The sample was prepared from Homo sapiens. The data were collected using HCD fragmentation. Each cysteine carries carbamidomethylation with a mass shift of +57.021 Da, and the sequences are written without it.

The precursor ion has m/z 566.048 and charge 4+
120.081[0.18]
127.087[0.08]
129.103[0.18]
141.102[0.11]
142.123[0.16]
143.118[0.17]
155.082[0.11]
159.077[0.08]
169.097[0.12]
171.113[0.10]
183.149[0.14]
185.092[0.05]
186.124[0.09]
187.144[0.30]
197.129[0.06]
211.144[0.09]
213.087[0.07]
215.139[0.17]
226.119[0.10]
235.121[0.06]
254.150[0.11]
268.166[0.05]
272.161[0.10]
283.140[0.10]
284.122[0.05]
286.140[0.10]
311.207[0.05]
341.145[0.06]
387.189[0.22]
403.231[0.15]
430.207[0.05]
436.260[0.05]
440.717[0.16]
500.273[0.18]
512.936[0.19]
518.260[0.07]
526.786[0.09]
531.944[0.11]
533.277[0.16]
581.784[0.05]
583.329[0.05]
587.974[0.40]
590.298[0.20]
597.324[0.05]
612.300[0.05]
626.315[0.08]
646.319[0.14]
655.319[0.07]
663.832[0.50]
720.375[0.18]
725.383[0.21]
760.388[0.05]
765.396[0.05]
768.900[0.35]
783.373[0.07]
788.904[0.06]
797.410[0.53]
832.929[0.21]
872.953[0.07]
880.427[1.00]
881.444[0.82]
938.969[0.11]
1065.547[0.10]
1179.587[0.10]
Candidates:
  ITGLDPAGPLFNGKPHQDRLD [0.99]
Modified residues: none; Elemental formula: C100H157N29O31; From protein: Lipase member H (LIPH, Q8WWY8); Taxon: Homo sapiens; Precursor neutral mass: 2260.163 Da; Order taken from the database: I1-T2, G13-K14, R19-D21
Fragment ions: y3 403.23, y4 518.26, y5 646.32, y6 783.37, y7 880.43, y7++ 440.72, y9 1065.55, y9++ 533.28, y10 1179.59, y10++ 590.30, y11++ 663.83, y12++ 720.38, y13++ 768.90, y13+++ 512.94, y14++ 797.41, y14+++ 531.94, y15++ 832.93, y16+++ 587.97, y17++ 938.97, y17+++ 626.32, b2 215.14, b3 272.16, b5 500.27, b6 597.32, b8 725.38, y10-NH3++ 581.78, y11-NH3++ 655.32, y13-NH3++ 760.39, y14-NH3++ 788.90, b2-H2O 197.13, b3-H2O 254.15, a2 187.14, internal GP-CO 127.09, internal PA-CO 141.10, internal GL-CO 143.12, internal GP 155.08, internal TG 159.08, internal PA 169.10, internal GL 171.11, internal PL-CO 183.15, internal DP-CO 185.09, internal GK 186.12, internal PL 211.14, internal DP 213.09, internal PAG 226.12, internal PH 235.12, internal GPL 268.17, internal GLD 286.14, internal DPAG 341.15, internal TGLD 387.19, internal PAGPLF 583.33, imm(F) 120.08